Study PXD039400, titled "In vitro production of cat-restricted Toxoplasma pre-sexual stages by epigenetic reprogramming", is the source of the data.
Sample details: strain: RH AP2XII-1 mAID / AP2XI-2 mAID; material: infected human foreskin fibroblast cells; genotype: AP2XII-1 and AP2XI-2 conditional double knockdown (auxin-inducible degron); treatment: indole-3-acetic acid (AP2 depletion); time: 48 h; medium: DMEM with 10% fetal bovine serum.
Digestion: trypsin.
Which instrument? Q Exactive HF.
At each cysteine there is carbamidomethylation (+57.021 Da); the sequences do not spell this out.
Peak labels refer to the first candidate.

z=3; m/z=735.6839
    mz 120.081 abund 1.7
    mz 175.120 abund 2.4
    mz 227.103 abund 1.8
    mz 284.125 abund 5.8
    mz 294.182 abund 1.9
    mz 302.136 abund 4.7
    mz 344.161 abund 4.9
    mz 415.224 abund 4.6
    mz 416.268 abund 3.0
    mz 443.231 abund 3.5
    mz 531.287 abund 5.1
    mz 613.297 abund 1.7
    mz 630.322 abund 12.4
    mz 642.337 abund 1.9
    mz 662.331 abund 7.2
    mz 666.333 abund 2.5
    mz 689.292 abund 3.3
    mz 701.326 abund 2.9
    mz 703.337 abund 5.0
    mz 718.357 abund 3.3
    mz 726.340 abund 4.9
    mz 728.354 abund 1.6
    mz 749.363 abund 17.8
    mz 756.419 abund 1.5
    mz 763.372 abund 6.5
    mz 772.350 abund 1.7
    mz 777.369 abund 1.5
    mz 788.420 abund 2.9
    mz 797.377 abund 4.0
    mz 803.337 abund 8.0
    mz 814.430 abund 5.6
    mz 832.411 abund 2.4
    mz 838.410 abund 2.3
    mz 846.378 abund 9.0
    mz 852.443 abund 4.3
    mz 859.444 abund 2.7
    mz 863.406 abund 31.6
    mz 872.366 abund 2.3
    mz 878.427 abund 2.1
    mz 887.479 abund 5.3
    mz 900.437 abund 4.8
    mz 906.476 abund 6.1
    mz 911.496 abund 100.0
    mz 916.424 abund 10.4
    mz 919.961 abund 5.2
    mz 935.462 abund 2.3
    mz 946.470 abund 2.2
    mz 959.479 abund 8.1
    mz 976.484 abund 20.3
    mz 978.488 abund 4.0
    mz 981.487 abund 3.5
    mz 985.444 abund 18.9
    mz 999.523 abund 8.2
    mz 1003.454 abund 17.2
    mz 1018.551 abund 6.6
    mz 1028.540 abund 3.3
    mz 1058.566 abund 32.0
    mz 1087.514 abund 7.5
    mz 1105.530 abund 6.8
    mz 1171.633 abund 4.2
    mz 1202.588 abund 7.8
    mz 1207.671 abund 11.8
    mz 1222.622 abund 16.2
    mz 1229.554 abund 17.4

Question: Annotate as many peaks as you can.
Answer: y1 +R (175.12), y3 +QI (416.27), y4 +D (531.29), y5 +M (662.33), y6 +S (749.36), y7 +N (863.41), y8 +L (976.48), y9 +E (1105.53), y10 +P (1202.59), b5 (689.29), b7 +GG (803.34), b8 +L (916.42), b9 +S (1003.45), b11 +PE (1229.55), b14²⁺ +LNS (772.35), y7-NH3 (846.38), y9-H2O (1087.51), b9-H2O (985.44), imm F (120.08)

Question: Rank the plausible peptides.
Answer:
* IFCMHGGLSPELNSMDQIR	0.99

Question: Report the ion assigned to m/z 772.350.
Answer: The annotation at m/z 772.350 is b14²⁺, which stands for the first 14 residues (IFCMHGGLSPELNS), charge 2+.

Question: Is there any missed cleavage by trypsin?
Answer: Count: 0.

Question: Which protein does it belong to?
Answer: Serine/threonine-protein phosphatase (BN1205_094780, A0A0F7V4F1, Toxoplasma gondii), residues 168 to 186.